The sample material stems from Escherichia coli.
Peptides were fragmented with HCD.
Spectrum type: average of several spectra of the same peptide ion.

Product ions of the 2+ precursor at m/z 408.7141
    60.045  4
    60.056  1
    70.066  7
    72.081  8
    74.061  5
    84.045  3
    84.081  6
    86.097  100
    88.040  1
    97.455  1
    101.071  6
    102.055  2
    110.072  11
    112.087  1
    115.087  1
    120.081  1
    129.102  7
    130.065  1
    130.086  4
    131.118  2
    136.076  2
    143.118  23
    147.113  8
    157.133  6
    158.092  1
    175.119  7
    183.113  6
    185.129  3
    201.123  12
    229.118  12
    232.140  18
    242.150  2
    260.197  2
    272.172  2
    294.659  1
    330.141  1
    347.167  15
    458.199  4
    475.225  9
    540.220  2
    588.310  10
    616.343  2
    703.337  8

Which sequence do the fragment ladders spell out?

The precursor ion at m/z 408.7141 carries charge 2+, so its neutral mass is 815.414 Da.

y ions in order from the C-terminus, measured from water plus a proton (19.018):
y1 175.119: +156.101 = R
y2 232.140: +57.021 = G
y3 347.167: +115.027 = a mass that would fit D
y4 475.225: +128.058 = Q
y5 588.310: +113.085 = L/I
y6 703.337: +115.027 = D
The last y ion falls 113.08 short of MH+, which corresponds to L/I

Partial sequence: LDLQ<115.027>GR. L = Leu or Ile.

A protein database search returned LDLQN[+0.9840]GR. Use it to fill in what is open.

115.027 = N[+0.9840] (calculated 115.027)
Its calculated mass is 815.414 Da, and the precursor gives 815.414.

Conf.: 99%
Identified fragments:
* 175.119 = y1
* 232.140 = y2
* 347.167 = y3
* 475.225 = y4
* 588.310 = y5
* 294.659 = y5++
* 703.337 = y6
* 229.118 = b2
* 158.092 = y1-NH3
* 330.141 = y3-NH3
* 458.199 = y4-NH3
* 201.123 = a2
* 242.150 = int. LQ
* 84.045 = imm. Q-NH3
* 86.097 = imm. L/I
* 88.040 = imm. D
* 101.071 = imm. Q
* 112.087 = imm. R-NH3